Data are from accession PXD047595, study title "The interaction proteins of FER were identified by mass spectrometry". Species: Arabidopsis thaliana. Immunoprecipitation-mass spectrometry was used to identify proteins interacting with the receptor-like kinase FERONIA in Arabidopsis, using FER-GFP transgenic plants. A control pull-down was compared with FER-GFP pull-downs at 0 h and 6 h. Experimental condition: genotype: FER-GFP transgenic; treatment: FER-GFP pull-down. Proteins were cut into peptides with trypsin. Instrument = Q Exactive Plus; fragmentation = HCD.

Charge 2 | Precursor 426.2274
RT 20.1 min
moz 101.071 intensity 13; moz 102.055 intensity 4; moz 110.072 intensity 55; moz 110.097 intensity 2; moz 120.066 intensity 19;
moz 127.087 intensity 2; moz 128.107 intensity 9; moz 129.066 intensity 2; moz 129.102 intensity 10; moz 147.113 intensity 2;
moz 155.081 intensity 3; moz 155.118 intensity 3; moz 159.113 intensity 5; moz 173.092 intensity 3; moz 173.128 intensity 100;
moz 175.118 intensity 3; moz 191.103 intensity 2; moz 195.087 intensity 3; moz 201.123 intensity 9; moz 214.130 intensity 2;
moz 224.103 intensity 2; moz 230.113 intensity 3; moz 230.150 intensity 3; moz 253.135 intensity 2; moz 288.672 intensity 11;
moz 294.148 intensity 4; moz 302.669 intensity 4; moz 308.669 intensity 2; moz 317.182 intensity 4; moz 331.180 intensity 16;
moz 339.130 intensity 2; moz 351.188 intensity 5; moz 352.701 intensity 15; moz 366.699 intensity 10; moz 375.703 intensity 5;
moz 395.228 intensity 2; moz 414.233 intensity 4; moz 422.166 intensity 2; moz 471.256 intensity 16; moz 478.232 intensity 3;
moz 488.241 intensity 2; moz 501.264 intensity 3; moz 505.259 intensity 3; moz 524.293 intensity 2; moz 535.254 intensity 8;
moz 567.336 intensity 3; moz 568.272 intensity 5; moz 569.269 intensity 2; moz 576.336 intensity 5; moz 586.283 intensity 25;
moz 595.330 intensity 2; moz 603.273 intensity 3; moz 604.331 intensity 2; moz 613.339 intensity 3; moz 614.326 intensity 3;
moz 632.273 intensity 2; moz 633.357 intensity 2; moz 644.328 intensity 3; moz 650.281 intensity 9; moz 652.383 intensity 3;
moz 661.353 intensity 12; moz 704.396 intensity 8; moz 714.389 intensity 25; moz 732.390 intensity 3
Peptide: HGRPGVGAT, confident
Formula: C35H58N14O11 | Monoisotopic mass: 850.4409 Da | Bonds covered: 7 of 8 | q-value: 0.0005 | Specificity: one end was not made by the enzyme
Fragment matches: {"102.055": "y1-H2O", "110.072": "imm H", "120.066": "y1", "173.092": "y2-H2O", "191.103": "y2", "195.087": "b2", "230.113": "y3-H2O", "253.135": "b5^2", "302.669": "b6^2", "331.180": "b7^2", "351.188": "b3", "366.699": "b8^2", "488.241": "b5-NH3", "501.264": "y6", "505.259": "b5", "576.336": "a6", "604.331": "b6", "633.357": "a7", "644.328": "b7-NH3", "661.353": "b7", "704.396": "a8", "714.389": "y8", "732.390": "b8"}